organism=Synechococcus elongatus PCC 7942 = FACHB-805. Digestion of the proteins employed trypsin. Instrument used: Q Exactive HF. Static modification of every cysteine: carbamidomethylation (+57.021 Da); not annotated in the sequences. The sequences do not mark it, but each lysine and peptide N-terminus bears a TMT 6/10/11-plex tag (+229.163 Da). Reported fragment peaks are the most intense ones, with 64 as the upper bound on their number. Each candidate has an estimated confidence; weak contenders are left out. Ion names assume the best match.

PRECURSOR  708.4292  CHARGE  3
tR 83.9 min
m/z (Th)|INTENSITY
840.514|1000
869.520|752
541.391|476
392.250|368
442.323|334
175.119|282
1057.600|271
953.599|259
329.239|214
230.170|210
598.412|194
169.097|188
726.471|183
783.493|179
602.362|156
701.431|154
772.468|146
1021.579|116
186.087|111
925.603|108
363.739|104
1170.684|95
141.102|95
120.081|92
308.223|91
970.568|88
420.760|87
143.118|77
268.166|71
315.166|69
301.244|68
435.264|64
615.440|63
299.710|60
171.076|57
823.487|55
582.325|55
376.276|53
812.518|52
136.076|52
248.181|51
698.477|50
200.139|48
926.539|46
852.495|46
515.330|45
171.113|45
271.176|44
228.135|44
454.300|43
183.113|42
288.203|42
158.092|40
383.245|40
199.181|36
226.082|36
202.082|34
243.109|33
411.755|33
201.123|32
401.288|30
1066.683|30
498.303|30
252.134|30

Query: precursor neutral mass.
2122.266 Da, where the mass equals 3 times (m/z − 1.00728).

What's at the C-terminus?
Arginine (R).

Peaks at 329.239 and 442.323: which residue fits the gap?
The gap is 113.084, which matches leucine or isoleucine (L/I), residue mass 113.084.

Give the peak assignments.
| m/z | ion |
|---|---|
| 175.119 | y1 |
| 288.203 | y2 |
| 401.288 | y3 |
| 515.330 | y4 |
| 602.362 | y5 |
| 701.431 | y6 |
| 772.468 | y7 |
| 869.520 | y8 |
| 435.264 | y8++ |
| 970.568 | y9 |
| 1057.600 | y10 |
| 1170.684 | y11 |
| 329.239 | b1 |
| 442.323 | b2 |
| 541.391 | b3 |
| 598.412 | b4 |
| 726.471 | b5 |
| 783.493 | b6 |
| 840.514 | b7 |
| 953.599 | b8 |
| 1066.683 | b9 |
| 158.092 | y1-NH3 |
| 271.176 | y2-NH3 |
| 498.303 | y4-NH3 |
| 852.495 | y8-NH3 |
| 823.487 | b7-NH3 |
| 301.244 | a1 |
| 698.477 | a5 |
| 812.518 | a7 |
| 925.603 | a8 |
| 141.102 | int PA-CO |
| 143.118 | int GI-CO |
| 169.097 | int PA |
| 171.113 | int GI |
| 183.113 | int LS-H2O |
| 186.087 | int GQ |
| 200.139 | int NL-CO |
| 201.123 | int LS |
| 202.082 | int SN |
| 228.135 | int NL |
| 243.109 | int GQG |
| 268.166 | int PAV |
| 315.166 | int SNL |
| 582.325 | int PAVSNL |
| 230.170 | tag ion |

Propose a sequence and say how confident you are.
* VLVGQGGILSTPAVSNLIR, 99%